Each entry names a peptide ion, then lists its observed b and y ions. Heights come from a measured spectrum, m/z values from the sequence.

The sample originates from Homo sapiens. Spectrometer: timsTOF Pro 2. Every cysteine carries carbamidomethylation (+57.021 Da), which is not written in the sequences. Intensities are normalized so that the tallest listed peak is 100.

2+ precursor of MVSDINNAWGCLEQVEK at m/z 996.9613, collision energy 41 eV
```text
[375.224,100] <y3>
[433.175,67] <b4>
[503.282,11] <y4>
[546.259,36] <b5>
[632.325,58] <y5>
[660.302,40] <b6>
[745.409,17] <y6>
[774.345,86] <b7>
[845.382,76] <b8>
[962.461,74] <y8>
[1031.462,11] <b9>
[1148.541,70] <y9>
[1219.578,53] <y10>
[1248.514,11] <b11>
[1333.620,12] <y11>
[1447.663,36] <y12>
```

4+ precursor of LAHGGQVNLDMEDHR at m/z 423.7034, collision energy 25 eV
```text
[312.178,100] <y2>
[322.187,25] <b3>
[344.148,19] <y5(2+)>
[389.204,37] <b8(2+)>
[401.661,36] <y6(2+)>
[427.205,27] <y3>
[436.230,27] <b5>
[458.203,40] <y7(2+)>
[515.225,32] <y8(2+)>
[556.247,32] <y4>
[564.289,45] <b6>
[633.301,27] <b12(2+)>
[663.357,13] <b7>
[687.288,27] <y5>
[759.344,41] <b14(2+)>
[777.400,21] <b8>
[802.315,70] <y6>
[915.399,15] <y7>
[1029.442,6] <y8>
```

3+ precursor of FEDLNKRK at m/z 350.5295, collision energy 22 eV
```text
[273.180,3] <y4(2+)>
[277.118,17] <b2>
[303.214,20] <y2>
[329.722,61] <y5(2+)>
[387.235,38] <y6(2+)>
[392.145,15] <b3>
[431.309,14] <y3>
[451.756,100] <y7(2+)>
[452.238,16] <b7(2+)>
[505.229,11] <b4>
[545.352,54] <y4>
[658.436,31] <y5>
[773.463,18] <y6>
```

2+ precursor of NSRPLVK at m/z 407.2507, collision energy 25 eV
```text
[246.181,15] <y2>
[358.183,38] <b3>
[455.236,23] <b4>
[456.318,22] <y4>
[568.320,89] <b5>
[612.419,25] <y5>
[667.389,100] <b6>
[699.451,37] <y6>
```

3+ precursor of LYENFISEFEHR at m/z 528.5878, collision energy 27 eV
```text
[277.155,31] <b2>
[294.648,27] <y4(2+)>
[312.178,14] <y2>
[402.685,26] <y6(2+)>
[406.197,18] <b3>
[441.220,21] <y3>
[459.227,28] <y7(2+)>
[520.240,4] <b4>
[532.762,27] <y8(2+)>
[588.289,50] <y4>
[589.783,28] <y9(2+)>
[654.304,60] <y10(2+)>
[667.309,19] <b5>
[717.331,38] <y5>
[735.836,100] <y11(2+)>
[804.363,97] <y6>
[917.448,19] <y7>
[1064.516,9] <y8>
[1143.536,7] <b9>
[1178.559,21] <y9>
```

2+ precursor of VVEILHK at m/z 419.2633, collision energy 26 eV
```text
[199.144,17] <b2>
[284.172,57] <y2>
[328.187,11] <b3>
[397.256,16] <y3>
[441.271,17] <b4>
[510.340,42] <y4>
[639.382,100] <y5>
[738.451,88] <y6>
```

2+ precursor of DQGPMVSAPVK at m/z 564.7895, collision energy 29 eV
```text
[244.093,16] <b2>
[301.114,19] <b3>
[343.234,22] <y3>
[414.271,9] <y4>
[501.303,50] <y5>
[529.208,16] <b5>
[600.372,23] <y6>
[628.276,17] <b6>
[715.308,8] <b7>
[731.412,39] <y7>
[786.345,10] <b8>
[828.465,30] <y8>
[885.486,100] <y9>
[982.466,8] <b10>
```

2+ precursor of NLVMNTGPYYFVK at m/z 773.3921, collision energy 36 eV
```text
[228.134,68] <b2>
[327.203,100] <b3>
[393.250,53] <y3>
[458.243,20] <b4>
[556.313,37] <y4>
[572.286,35] <b5>
[673.334,22] <b6>
[719.376,35] <y5>
[816.429,32] <y6>
[873.451,40] <y7>
[974.498,27] <y8>
[1088.541,52] <y9>
[1153.535,16] <b10>
[1219.582,57] <y10>
[1318.650,8] <y11>
[1399.672,26] <b12>
```